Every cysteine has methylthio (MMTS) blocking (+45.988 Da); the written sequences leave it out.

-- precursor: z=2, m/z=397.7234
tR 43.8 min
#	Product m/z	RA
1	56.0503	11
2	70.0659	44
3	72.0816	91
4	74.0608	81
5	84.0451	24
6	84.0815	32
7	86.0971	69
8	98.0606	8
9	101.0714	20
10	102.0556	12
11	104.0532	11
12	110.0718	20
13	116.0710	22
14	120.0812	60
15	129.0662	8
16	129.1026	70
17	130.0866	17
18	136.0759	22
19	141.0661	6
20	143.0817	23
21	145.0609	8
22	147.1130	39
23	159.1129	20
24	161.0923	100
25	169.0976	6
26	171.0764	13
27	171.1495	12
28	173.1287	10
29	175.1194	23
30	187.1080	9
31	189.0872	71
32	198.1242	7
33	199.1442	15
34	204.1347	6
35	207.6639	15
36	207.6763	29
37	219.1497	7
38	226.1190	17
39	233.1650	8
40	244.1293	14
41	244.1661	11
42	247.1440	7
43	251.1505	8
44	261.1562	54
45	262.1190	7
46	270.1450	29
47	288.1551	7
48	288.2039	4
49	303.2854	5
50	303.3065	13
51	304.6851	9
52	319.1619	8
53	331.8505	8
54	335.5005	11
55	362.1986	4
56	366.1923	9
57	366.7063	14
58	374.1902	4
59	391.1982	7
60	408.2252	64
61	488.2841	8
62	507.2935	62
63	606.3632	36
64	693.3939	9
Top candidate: TSVVFNK, probability 0.99
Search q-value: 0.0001; Species: Mus musculus; Measured neutral mass: 793.432 Da; Stretches of unproven order: none
Matched peaks:
a_2 161.09
imm. V 72.08
a_1 74.06
b_2 189.09
y_1-H2O 129.10
y_3 408.23
y_4 507.29
imm. F 120.08
y_2 261.16
y_1 147.11
y_5 606.36
imm. K-NH3 84.08
b_3-H2O 270.15
int. SV-CO 159.11
y_1-NH3 130.09
int. VV 199.14
y_2-NH3 244.13
b_2-H2O 171.08
int. VV-CO 171.15
y_6 693.39
int. SV 187.11
int. FN 262.12
int. VF 247.14
y_3-NH3 391.20
int. VF-CO 219.15
b_3 288.16
int. SV-H2O 169.10

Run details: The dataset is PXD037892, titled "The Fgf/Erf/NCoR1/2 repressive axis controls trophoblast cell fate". The sample analysed here came from Mus musculus. Experimental condition: strain: TSGFP trophoblast stem cell line; material: trophoblast stem cells; genotype: Tbl1x-3xFlag overexpression; treatment: PD0325901; dose: 3 µM; extract: anti-FLAG co-immunoprecipitation of nuclear extract, on-bead digest; method: Q Exactive HF. Digestion: trypsin. Precursor fragmentation: HCD.